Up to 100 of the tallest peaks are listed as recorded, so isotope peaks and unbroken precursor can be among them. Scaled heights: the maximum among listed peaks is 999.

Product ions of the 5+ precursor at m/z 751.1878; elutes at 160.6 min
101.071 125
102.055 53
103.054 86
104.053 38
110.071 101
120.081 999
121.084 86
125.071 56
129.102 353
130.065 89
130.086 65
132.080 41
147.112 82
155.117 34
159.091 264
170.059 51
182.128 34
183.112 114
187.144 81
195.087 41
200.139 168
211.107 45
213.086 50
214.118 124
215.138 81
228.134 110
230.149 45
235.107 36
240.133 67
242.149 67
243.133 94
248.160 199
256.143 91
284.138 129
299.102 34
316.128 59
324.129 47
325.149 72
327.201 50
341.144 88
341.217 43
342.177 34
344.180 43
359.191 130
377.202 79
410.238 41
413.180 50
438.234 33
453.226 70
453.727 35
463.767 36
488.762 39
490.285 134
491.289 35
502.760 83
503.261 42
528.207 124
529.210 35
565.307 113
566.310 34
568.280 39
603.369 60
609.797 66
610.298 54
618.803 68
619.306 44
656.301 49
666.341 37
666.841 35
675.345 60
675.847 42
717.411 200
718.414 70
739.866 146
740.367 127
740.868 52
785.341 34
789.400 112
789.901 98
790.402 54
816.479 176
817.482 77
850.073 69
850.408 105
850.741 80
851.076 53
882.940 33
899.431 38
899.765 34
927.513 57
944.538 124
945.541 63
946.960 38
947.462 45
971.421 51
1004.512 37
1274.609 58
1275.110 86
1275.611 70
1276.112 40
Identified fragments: 101.071 -> immonium Q; 102.055 -> immonium E; 104.053 -> immonium M; 110.071 -> immonium H; 120.081 -> immonium F; 121.084 -> immonium F 13C; 129.102 -> y1-H2O; 130.086 -> y1-NH3; 147.112 -> y1; 159.091 -> immonium W; 187.144 -> internal TL-CO; 195.087 -> internal GH; 200.139 -> internal QV-CO; 213.086 -> internal PD; 214.118 -> internal VN; 215.138 -> internal TL; 228.134 -> internal QV; 230.149 -> y2-H2O; 242.149 -> internal LQ; 243.133 -> internal LE; 248.160 -> y2; 256.143 -> internal PW-CO; 284.138 -> internal PW; 316.128 -> internal WE; 324.129 -> internal EGH; 327.201 -> internal VNI; 341.144 -> internal PDQ; 341.217 -> internal LQV; 342.177 -> internal QVN; 344.180 -> internal TLE; 359.191 -> y3-H2O; 377.202 -> y3; 410.238 -> b4-H2O; 413.180 -> internal PWE; 453.226 -> b8^2; 453.727 -> b8^2 13C; 463.767 -> y8-H2O^2; 490.285 -> y4; 491.289 -> y4 13C; 502.760 -> b9^2; 503.261 -> b9^2 13C; 528.207 -> internal PWED; 529.210 -> internal PWED 13C; 565.307 -> b5; 566.310 -> b5 13C; 568.280 -> b10^2; 603.369 -> y5; 609.797 -> b11-H2O^2; 610.298 -> b11-H2O^2 13C; 618.803 -> b11^2; 619.306 -> b11^2 13C; 666.341 -> b12-H2O^2; 666.841 -> b12-H2O^2 13C; 675.345 -> b12^2; 675.847 -> b12^2 13C; 717.411 -> y6; 718.414 -> y6 13C; 739.866 -> b13^2; 740.367 -> b13^2 13C; 740.868 -> b13^2 13C2; 789.400 -> b14^2; 789.901 -> b14^2 13C; 790.402 -> b14^2 13C2; 816.479 -> y7; 817.482 -> y7 13C; 850.073 -> b21^3; 850.408 -> b21^3 13C; 850.741 -> b21^3 13C2; 851.076 -> b21^3 13C3; 927.513 -> y8-NH3; 944.538 -> y8; 945.541 -> y8 13C; 946.960 -> b16^2; 947.462 -> b16^2 13C; 1004.512 -> b9; 1274.609 -> b21^2; 1275.110 -> b21^2 13C; 1275.611 -> b21^2 13C2; 1276.112 -> b21^2 13C3
Leading candidate: KLEGHPDQVMTLEVWEKPWEDFLQVNILETK (99%)
Calculated monoisotopic mass: 3750.8967 Da | Explained intensity: 87% | Bond coverage: 18 of 30 | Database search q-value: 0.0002 | Residues the ladder does not order: K1-H5, P6-Q8, W15-E16, K17-D21, F22-L23

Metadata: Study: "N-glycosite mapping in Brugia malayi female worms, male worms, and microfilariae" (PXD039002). The sample derives from Brugia malayi. The protease used was trypsin. Acquired on Q Exactive with HCD.